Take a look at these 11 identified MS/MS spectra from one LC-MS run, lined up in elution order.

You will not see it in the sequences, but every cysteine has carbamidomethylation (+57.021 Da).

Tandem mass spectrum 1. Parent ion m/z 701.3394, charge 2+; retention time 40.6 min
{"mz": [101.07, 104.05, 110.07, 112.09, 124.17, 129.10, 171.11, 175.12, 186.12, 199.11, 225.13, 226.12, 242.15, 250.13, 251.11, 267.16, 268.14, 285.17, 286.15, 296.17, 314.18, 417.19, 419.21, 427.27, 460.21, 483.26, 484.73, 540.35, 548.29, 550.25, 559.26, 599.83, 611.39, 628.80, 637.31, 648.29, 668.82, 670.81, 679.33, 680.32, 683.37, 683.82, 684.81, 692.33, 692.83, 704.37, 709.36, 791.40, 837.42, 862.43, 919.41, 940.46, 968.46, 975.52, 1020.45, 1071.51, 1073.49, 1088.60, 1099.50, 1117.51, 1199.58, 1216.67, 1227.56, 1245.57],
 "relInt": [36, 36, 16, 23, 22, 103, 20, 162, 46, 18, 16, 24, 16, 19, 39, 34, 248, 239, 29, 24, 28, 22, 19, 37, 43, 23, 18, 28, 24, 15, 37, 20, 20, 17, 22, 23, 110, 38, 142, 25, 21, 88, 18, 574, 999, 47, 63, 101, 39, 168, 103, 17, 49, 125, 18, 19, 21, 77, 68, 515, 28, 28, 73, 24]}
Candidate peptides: {"QRPTPEQMMQR": "firm, 99%"}
Elemental formula: C56H96N20O18S2; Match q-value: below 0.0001
Fragment assignments: a1 at 101.07, imm M at 104.05, imm R-NH3 at 112.09, internal PT-CO at 171.11, y1 at 175.12, internal PT at 199.11, b2-H2O at 267.16, b2-NH3 at 268.14, b2 at 285.17, y2-NH3 at 286.15, y3-NH3 at 417.19, b7++ at 419.21, y7++ at 460.21, b4 at 483.26, b8++ at 484.73, b9++ at 550.25, y9++ at 559.26, y10-NH3++ at 628.80, y10++ at 637.31, p-H2O++ at 692.33, p-NH3++ at 692.83, b6 at 709.36, b7 at 837.42, y7 at 919.41, a8 at 940.46, b8 at 968.46, y8 at 1020.45, a9 at 1071.51, b9 at 1099.50, y9 at 1117.51, b10 at 1227.56
Likely also present: GKQLLASGVGQTSR [z=2] - b2 at 186.12, b3 at 314.18, b4 at 427.27, b5 at 540.35, y7 at 704.37, y8 at 791.40, y9 at 862.43, y10 at 975.52, y11 at 1088.60, y12 at 1216.67

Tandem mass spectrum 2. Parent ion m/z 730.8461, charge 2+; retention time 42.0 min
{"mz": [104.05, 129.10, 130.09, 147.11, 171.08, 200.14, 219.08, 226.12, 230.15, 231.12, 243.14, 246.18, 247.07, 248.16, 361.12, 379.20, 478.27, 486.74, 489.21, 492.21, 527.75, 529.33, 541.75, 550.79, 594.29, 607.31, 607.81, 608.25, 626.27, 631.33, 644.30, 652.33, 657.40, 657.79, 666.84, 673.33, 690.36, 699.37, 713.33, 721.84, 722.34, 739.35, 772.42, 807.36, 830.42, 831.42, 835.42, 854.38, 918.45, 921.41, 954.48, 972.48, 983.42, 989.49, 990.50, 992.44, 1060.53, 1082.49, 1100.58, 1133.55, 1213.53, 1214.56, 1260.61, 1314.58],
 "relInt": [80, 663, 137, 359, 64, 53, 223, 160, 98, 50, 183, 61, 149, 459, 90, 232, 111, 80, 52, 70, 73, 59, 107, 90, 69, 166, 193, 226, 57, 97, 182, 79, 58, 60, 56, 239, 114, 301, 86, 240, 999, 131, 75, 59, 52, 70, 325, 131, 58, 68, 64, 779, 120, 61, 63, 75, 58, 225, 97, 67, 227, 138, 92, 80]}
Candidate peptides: {"DMNKHIDEVMTK": "firm, 99%"}
Elemental formula: C60H101N17O21S2; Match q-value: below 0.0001
Fragment assignments: imm M at 104.05, y1-H2O at 129.10, y1-NH3 at 130.09, y1 at 147.11, a2 at 219.08, y2-H2O at 230.15, internal NK at 243.14, b2 at 247.07, y2 at 248.16, b3 at 361.12, y3 at 379.20, y4 at 478.27, y8++ at 486.74, b4 at 489.21, b8++ at 492.21, b9++ at 541.75, y9++ at 550.79, y5 at 607.31, y10++ at 607.81, b5 at 626.27, b11++ at 657.79, y11++ at 673.33, p-H2O++ at 721.84, y6 at 722.34, b6 at 739.35, y7 at 835.42, b7 at 854.38, y8-H2O at 954.48, y8 at 972.48, b8 at 983.42, b9 at 1082.49, y9 at 1100.58, b10 at 1213.53, b11 at 1314.58
Likely also present: EAKDM[Oxidation]VDGAPSVVK [z=2] - y2 at 246.18, y5 at 529.33, y7 at 657.40, y8 at 772.42, y11 at 1133.55

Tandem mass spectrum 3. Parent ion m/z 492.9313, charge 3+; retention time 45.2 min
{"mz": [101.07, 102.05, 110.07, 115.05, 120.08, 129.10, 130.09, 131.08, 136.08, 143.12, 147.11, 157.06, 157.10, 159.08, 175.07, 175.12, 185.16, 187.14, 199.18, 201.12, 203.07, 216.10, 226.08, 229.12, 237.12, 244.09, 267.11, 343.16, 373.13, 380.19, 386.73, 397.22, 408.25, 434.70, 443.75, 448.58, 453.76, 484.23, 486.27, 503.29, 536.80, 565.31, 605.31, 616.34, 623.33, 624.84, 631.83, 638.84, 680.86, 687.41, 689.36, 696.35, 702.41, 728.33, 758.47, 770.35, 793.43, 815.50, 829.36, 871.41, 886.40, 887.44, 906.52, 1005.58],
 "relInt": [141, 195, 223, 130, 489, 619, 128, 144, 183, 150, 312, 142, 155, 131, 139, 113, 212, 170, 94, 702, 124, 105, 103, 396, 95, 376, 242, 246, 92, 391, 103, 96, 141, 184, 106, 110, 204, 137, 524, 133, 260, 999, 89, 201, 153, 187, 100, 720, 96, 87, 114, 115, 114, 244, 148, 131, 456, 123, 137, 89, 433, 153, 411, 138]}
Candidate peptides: {"VENEVIGIHPQNK": "firm, 99%"}
Elemental formula: C64H105N19O21; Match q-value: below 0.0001
Fragment assignments: imm Q at 101.07, imm E at 102.05, imm H at 110.07, y1-H2O at 129.10, y1-NH3 at 130.09, y2++ at 131.08, y1 at 147.11, a2 at 201.12, b2 at 229.12, b3 at 343.16, internal ENE at 373.13, y7++ at 397.22, y8++ at 453.76, y4 at 486.27, y9++ at 503.29, y5 at 623.33, y11++ at 624.84, y12++ at 689.36, y7 at 793.43, y8 at 906.52, y9 at 1005.58

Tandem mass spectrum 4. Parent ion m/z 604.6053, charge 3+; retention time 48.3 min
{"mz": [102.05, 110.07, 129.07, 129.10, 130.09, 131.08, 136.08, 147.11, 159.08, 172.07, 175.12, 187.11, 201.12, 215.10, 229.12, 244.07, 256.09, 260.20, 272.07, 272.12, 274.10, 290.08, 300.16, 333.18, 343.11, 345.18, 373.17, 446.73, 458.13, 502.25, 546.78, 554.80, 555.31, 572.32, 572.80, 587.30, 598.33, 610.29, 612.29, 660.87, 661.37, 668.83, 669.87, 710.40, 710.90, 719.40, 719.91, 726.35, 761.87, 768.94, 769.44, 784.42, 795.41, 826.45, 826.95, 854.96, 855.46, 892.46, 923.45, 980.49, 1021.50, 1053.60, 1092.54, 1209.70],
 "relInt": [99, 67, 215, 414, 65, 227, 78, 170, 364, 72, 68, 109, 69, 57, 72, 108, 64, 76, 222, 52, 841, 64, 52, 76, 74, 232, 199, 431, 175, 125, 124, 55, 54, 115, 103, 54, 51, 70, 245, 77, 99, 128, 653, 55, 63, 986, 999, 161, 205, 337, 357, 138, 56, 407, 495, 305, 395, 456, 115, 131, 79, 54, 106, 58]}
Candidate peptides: {"ECADLMAEPGKNTYGR": "firm, 99%"}
Elemental formula: C74H118N22O27S2; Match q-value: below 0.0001
Fragment assignments: a1 at 102.05, imm Y at 136.08, y1 at 175.12, b2-H2O at 272.07, b2 at 290.08, internal ADL at 300.16, b3-H2O at 343.11, y8++ at 446.73, b4-H2O at 458.13, y9-H2O++ at 502.25, y10++ at 546.78, y5 at 610.29, y11++ at 612.29, y12++ at 668.83, y13++ at 726.35, y14++ at 761.87, y7 at 795.41, y8 at 892.46, y9 at 1021.50, y10 at 1092.54
Likely also present: TGDVVEGVIRPPKEGEK [z=3] - y1 at 147.11, b2 at 159.08, b3 at 274.10, y3 at 333.18, b4 at 373.17, y7 at 784.42, y9 at 1053.60, y11 at 1209.70

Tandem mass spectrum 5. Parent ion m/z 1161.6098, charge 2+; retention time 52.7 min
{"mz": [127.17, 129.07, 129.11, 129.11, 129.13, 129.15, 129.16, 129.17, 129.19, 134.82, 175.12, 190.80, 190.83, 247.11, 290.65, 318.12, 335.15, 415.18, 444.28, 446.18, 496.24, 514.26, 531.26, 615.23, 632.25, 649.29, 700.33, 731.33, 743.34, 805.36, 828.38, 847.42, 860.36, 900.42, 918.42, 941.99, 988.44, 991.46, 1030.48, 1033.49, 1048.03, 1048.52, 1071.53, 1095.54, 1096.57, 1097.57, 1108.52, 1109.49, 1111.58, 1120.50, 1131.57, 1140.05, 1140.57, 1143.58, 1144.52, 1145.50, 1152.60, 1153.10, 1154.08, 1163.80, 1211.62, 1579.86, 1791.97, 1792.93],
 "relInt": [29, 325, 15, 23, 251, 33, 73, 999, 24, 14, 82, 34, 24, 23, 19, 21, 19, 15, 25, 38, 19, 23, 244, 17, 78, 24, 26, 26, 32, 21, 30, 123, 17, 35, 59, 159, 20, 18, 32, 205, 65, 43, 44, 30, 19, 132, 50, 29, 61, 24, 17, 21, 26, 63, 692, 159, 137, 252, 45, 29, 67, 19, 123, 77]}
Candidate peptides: {"VKPDVVAVGSGSDVIRPDGNQGR": "good, 90%"}
Elemental formula: C97H164N32O34; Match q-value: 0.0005
Fragment assignments: imm R at 129.11, y1 at 175.12, y5 at 531.26, y7 at 743.34, y19++ at 941.99, y21++ at 1048.03, y10 at 1111.58, p-H2O++ at 1152.60, p-NH3++ at 1153.10, b13 at 1211.62, b16 at 1579.86, b18 at 1791.97

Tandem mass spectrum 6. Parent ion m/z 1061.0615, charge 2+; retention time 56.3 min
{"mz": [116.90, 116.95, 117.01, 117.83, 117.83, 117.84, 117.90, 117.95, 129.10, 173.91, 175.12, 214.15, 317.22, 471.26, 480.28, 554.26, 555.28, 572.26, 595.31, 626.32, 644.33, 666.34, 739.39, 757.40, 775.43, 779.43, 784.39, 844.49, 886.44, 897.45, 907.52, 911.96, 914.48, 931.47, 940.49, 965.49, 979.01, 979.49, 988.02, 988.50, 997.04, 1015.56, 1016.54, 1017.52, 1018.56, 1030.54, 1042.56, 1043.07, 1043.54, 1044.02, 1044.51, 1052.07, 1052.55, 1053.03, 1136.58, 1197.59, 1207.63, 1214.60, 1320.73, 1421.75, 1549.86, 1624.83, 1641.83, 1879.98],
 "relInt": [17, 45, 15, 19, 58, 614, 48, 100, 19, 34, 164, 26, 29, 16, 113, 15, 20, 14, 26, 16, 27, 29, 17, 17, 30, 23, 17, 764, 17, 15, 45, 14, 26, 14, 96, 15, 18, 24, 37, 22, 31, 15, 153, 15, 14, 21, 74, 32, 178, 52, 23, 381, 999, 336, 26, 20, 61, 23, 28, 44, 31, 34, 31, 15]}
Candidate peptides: {"QIGTGDKTIANDKLADYGLK": "firm, 99%"}
Elemental formula: C92H153N25O32; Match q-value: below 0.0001
Fragment assignments: y1-H2O at 129.10, a2 at 214.15, y3 at 317.22, internal NDKL at 471.26, y4 at 480.28, b6-H2O at 554.26, b6 at 572.26, y5 at 595.31, y6 at 666.34, y14++ at 775.43, y7 at 779.43, b8-NH3 at 784.39, b9-NH3 at 897.45, y8 at 907.52, b9 at 914.48, b18++ at 931.47, y18++ at 940.49, b19-H2O++ at 979.01, b19-NH3++ at 979.49, b19++ at 988.02, y19++ at 997.04, p-H2O++ at 1052.07, p-NH3++ at 1052.55, y10 at 1136.58, b12-NH3 at 1197.59, y11 at 1207.63, b12 at 1214.60, y12 at 1320.73, y13 at 1421.75, y14 at 1549.86, b16-NH3 at 1624.83, b16 at 1641.83, y18 at 1879.98

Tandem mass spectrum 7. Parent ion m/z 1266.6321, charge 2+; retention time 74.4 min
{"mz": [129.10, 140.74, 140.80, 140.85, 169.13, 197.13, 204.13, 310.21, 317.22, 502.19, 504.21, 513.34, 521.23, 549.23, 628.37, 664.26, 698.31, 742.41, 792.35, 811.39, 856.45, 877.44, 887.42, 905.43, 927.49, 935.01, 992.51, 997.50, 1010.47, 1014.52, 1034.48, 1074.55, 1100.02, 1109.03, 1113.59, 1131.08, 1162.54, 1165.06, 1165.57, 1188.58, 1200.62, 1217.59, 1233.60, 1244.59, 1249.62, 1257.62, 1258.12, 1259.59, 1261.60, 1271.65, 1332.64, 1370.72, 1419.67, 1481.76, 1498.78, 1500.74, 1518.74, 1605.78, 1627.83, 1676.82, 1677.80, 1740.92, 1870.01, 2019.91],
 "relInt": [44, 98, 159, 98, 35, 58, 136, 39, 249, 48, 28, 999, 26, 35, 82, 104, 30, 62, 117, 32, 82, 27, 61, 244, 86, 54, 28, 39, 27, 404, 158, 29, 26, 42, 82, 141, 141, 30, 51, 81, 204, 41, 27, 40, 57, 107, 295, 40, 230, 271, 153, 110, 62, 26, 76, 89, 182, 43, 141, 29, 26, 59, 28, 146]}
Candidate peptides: {"VGDNYDKIEQVASVSANNDPVIGK": "firm, 99%"}
Elemental formula: C108H174N30O40; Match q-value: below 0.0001
Fragment assignments: a2 at 129.10, internal PV-CO at 169.13, internal PV at 197.13, y2 at 204.13, internal PVI at 310.21, y3 at 317.22, y5 at 513.34, a5 at 521.23, b5 at 549.23, y6 at 628.37, b6 at 664.26, y7 at 742.41, b7 at 792.35, y8 at 856.45, a8 at 877.44, b8-H2O at 887.42, b8 at 905.43, y9 at 927.49, y18++ at 935.01, y19++ at 992.51, y10-NH3 at 997.50, b19++ at 1010.47, y10 at 1014.52, b9 at 1034.48, y11 at 1113.59, y21++ at 1131.08, b10 at 1162.54, b22++ at 1165.06, b22++ 13C at 1165.57, y22++ at 1188.58, y12 at 1200.62, p-H2O++ at 1257.62, p-NH3++ at 1258.12, b11 at 1261.60, y13 at 1271.65, b12 at 1332.64, y14 at 1370.72, b13 at 1419.67, y15-NH3 at 1481.76, y15 at 1498.78, b14-H2O at 1500.74, b14 at 1518.74, b15 at 1605.78, y16 at 1627.83, b16 at 1676.82, y17 at 1740.92, b19 at 2019.91

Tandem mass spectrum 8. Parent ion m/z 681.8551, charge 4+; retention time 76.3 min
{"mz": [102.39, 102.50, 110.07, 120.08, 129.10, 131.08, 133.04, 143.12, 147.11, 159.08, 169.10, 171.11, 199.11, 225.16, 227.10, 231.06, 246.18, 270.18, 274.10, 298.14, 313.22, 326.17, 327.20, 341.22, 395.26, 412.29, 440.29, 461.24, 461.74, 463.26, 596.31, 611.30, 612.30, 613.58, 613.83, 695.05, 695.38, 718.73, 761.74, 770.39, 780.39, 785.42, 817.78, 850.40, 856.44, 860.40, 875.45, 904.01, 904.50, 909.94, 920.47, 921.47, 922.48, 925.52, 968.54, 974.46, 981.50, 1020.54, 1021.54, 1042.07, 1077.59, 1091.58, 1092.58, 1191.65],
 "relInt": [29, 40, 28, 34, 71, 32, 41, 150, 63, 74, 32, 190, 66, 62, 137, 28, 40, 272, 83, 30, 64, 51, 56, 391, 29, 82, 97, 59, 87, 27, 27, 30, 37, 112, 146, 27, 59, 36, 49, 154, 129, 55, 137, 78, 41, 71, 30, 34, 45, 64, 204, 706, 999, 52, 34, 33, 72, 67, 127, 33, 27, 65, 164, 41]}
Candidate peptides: {"TGDPAEAFEAAQKLQELPKNSNPIR": "good, 90%"}
Elemental formula: C118H190N34O40; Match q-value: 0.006
Fragment assignments: imm F at 120.08, a2 at 131.08, b2 at 159.08, b3 at 274.10, y8++ at 463.26, y22++++ at 613.58, y22++++ 13C at 613.83, y18+++ at 695.05, y18+++ 13C at 695.38, y19+++ at 718.73, y20+++ at 761.74, y21+++ at 785.42, y22+++ at 817.78, y16++ at 904.01, y8 at 925.52, y17++ at 968.54, y18++ at 1042.07, y19++ at 1077.59
Likely also present: GIVAVPEVGEVYK [z=2] - y1 at 147.11, b2 at 171.11, b3 at 270.18, b4 at 341.22, b5 at 440.29, y8 at 920.47

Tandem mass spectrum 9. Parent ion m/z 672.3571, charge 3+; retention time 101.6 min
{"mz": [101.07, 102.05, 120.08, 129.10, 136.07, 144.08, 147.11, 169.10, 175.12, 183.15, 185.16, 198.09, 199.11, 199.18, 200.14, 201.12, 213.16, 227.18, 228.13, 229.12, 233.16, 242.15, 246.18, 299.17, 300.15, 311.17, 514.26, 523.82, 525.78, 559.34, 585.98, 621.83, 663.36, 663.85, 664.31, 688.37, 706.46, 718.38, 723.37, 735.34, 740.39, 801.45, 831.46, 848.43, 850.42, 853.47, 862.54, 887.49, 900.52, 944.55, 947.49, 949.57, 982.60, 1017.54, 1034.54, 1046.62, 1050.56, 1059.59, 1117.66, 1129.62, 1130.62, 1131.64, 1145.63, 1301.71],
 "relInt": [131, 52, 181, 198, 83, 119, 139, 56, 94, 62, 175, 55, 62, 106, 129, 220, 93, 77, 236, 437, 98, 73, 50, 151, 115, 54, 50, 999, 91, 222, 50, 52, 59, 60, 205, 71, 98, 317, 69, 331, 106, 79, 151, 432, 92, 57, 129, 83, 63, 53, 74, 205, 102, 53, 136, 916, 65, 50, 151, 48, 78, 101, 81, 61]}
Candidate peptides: {"ILQDNGVLQSVIASCLER": "firm, 99%"}
Elemental formula: C85H147N25O29S; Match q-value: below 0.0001
Fragment assignments: imm Q at 101.07, imm E at 102.05, y1 at 175.12, a2 at 199.18, b2 at 227.18, y5 at 664.31, b7-NH3 at 723.37, y6 at 735.34, b7 at 740.39, y7 at 848.43, b8 at 853.47, y8 at 947.49, y9 at 1034.54, b10-H2O at 1050.56

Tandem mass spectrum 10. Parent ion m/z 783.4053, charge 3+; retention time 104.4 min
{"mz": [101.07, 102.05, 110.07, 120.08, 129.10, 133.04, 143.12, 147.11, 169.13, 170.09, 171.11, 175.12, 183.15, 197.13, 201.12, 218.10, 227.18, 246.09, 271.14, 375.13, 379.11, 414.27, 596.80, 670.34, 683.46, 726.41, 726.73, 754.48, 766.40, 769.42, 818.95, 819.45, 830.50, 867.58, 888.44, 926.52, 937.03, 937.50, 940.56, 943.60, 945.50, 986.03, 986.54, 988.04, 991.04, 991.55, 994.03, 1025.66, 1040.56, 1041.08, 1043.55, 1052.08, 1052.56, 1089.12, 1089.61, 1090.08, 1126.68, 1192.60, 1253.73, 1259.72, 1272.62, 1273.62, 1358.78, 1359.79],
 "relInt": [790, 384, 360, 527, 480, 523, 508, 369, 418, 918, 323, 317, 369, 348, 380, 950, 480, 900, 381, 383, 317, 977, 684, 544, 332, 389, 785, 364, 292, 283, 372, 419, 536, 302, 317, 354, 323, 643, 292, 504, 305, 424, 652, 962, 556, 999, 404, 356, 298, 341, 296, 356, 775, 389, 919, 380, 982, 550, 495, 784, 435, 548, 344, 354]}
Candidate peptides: {"NMETGEQSLVSAEELIQTLKK": "good, 90%"}
Elemental formula: C99H170N26O37S; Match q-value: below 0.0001
Fragment assignments: imm Q at 101.07, imm E at 102.05, y1-H2O at 129.10, y1 at 147.11, a2 at 218.10, b2 at 246.09, b3 at 375.13, y17++ at 937.03, y19-NH3++ at 1043.55, y19++ at 1052.08, y11 at 1259.72, y12 at 1358.78, y12 13C at 1359.79

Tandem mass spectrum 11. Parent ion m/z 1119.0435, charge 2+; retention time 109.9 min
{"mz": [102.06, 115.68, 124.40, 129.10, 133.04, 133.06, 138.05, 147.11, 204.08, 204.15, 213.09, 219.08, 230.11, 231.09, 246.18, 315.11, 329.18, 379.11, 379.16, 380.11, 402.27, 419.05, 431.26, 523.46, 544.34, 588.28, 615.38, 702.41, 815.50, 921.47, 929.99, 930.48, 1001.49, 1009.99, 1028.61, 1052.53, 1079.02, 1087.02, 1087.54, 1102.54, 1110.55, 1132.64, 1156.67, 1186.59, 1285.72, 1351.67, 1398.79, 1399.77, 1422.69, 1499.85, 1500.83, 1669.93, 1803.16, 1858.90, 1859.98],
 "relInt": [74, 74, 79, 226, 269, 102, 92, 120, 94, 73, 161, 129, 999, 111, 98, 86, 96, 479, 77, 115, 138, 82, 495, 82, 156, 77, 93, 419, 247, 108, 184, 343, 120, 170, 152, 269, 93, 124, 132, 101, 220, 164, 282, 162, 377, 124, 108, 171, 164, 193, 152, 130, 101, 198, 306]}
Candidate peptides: {"M[Oxidation]ACPDM[Oxidation]TLEQNVLSALGQVK": "good, 90%"}
Elemental formula: C92H157N25O33S3; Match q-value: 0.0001
Fragment assignments: imm E at 102.06, y1-H2O at 129.10, imm C(cam) at 133.04, y1 at 147.11, b2 at 219.08, y2 at 246.18, b3-CH4SO at 315.11, internal SALG at 329.18, b3 at 379.11, y4 at 431.26, y5 at 544.34, y6 at 615.38, y7 at 702.41, y8 at 815.50, y17-NH3++ at 921.47, y17++ at 929.99, y17++ 13C at 930.48, y18-NH3++ at 1001.49, y18++ at 1009.99, y10 at 1028.61, y11 at 1156.67, y12 at 1285.72, y13 at 1398.79, y14 at 1499.85

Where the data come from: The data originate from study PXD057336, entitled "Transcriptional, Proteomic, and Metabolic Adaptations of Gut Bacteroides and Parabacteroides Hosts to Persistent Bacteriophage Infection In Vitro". The protein sample was treated with trypsin for digestion. The spectra come from Orbitrap Exploris 480, and fragmentation was by HCD.